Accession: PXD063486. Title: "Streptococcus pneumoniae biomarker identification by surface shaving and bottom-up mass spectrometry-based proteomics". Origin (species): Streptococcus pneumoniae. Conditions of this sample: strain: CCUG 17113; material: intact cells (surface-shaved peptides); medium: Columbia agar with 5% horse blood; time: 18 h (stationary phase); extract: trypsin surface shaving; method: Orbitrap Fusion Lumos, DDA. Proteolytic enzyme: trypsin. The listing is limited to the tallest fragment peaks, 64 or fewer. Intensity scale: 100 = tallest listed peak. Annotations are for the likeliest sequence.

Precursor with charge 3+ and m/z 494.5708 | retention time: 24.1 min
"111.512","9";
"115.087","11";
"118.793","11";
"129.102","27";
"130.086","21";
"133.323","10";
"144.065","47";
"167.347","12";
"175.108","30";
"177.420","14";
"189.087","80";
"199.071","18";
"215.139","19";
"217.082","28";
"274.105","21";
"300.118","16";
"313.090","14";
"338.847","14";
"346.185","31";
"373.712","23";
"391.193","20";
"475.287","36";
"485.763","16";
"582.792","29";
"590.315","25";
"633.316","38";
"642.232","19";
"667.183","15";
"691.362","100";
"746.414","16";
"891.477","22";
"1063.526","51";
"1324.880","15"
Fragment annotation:
y1-H2O+	129.102
y1-NH3+	130.086
a2+	189.087
b2-H2O+	199.071
internal LT	215.139
b2+	217.082
internal TGD	274.105
b3-H2O+	300.118
y6++	346.185
y4+	475.287
y11++	582.792
y5+	590.315
y12++	633.316
y6+	691.362
y8+	891.477
y10+	1063.526
Proposed sequence: DTTTGDSLTDEKAK (confidence 99%)
Theoretical neutral mass: 1480.6893 Da
Cleavages seen: 7 of 13
Taxon: Streptococcus pneumoniae